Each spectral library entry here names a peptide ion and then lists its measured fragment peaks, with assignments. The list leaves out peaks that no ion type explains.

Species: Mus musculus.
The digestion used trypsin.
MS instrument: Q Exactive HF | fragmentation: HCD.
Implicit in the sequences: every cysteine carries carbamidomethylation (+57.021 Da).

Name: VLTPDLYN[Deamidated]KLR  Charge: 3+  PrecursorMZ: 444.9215
136.076:17 (Imm-Y)
171.113:14 (int(TP-CO))
175.119:31 (y1)
185.093:10 (int(PD-CO))
185.165:98 (a2)
187.144:18 (int(LT-CO))
199.107:9 (int(TP))
213.087:46 (int(PD))
213.159:37 (b2)
215.139:11 (int(LT))
288.203:10 (y2)
296.123:8 (int(TPD-H2O))
314.134:19 (int(TPD))
326.171:16 (int(PDL))
404.240:14 (y6^2)
416.298:40 (y3)
461.754:18 (y7^2)
510.280:100 (y8^2)
531.325:36 (y4)
560.804:32 (y9^2)
694.388:63 (y5)
807.473:57 (y6)
922.501:69 (y7)
1019.551:28 (y8)
Probability: 99%